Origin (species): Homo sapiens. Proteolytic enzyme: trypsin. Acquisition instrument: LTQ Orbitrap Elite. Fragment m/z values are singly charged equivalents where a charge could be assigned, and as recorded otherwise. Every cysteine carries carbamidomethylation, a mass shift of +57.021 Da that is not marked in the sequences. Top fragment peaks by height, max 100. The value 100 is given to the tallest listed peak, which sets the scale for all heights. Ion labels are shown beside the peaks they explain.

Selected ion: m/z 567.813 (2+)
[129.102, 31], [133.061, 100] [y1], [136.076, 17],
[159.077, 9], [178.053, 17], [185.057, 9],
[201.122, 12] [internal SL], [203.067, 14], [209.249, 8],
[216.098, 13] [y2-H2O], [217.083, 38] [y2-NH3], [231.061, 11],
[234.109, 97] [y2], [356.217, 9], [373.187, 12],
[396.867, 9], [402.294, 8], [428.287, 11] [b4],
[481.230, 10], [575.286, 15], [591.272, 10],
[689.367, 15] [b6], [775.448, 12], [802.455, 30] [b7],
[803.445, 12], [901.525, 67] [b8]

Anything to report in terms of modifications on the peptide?
Modifications to report: none.

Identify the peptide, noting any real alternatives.
KVSLTCLVTN (0.99)

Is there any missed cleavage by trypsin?
Number missed: 1, directly after K1.

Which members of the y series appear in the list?
y1 and y2.